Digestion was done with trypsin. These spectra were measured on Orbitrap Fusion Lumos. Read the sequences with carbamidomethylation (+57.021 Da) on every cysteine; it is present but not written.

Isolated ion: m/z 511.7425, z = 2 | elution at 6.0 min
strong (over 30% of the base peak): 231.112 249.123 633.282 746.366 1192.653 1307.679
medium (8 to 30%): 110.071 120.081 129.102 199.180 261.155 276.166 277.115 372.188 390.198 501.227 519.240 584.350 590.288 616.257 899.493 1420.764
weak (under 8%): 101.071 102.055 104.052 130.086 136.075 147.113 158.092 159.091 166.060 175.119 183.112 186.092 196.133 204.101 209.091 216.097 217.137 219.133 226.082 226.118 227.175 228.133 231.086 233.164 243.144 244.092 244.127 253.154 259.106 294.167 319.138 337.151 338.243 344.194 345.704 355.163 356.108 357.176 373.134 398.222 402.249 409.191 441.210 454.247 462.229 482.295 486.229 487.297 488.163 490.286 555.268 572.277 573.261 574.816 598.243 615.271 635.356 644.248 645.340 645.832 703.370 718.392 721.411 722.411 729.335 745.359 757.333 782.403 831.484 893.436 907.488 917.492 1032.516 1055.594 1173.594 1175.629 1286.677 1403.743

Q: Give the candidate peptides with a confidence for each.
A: EFLNEENK - firm, 99%

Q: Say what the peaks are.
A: 102.055 a1 | 120.081 imm(F) | 129.102 y1-H2O | 130.086 y1-NH3 | 147.113 y1 | 243.144 y2-H2O | 244.127 y2-NH3 | 249.123 a2 | 259.106 b2-H2O | 261.155 y2 | 277.115 b2 | 357.176 int LNE | 372.188 b3-H2O | 373.134 int NEE | 390.198 b3 | 486.229 b4-H2O | 501.227 y4-H2O | 519.240 y4 | 615.271 b5-H2O | 616.257 b5-NH3 | 633.282 b5 | 729.335 y6-NH3 | 746.366 y6 | 893.436 y7

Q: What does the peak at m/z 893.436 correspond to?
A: The peak at m/z 893.436 is the ion y7, which here means the last 7 residues (FLNEENK), charge 1+.